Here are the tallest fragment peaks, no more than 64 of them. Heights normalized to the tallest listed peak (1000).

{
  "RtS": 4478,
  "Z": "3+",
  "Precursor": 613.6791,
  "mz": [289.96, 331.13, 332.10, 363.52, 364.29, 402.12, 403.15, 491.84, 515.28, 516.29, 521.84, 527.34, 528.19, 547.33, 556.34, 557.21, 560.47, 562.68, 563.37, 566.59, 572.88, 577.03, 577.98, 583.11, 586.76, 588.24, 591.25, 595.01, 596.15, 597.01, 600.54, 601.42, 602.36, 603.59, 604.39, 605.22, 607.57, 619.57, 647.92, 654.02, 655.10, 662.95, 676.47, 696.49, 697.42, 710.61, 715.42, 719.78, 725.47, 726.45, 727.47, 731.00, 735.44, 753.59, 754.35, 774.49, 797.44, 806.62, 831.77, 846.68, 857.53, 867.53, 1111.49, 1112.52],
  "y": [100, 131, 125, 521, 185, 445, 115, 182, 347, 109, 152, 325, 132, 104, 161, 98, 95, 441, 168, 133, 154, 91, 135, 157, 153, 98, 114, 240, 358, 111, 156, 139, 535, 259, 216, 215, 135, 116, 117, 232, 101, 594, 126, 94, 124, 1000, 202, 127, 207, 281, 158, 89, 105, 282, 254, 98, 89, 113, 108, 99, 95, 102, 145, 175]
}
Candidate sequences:
#1 LGGAASPSELVAALSLPASK (90%)
Mods: none | Monoisotopic mass: 1838.0149 Da | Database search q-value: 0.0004 | Observed mass: 1838.015 Da
Assigned peaks: 402.12 y4, 515.28 y5, 602.36 y6, 715.42 y7, 857.53 y9, 735.44 y15++, 806.62 y17++, 491.84 b11++, 527.34 b12++, 562.68 b13++, 619.57 b14++, 662.95 b15++, 697.42 y7-H2O, 654.02 b15-H2O++, 710.61 b16-H2O++, 403.15 y4 M+1, 516.29 y5 M+1

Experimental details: Digestion protease: trypsin. The peptide ions were fragmented by CID. Low-resolution MS/MS; allow 0.5 m/z on fragment masses.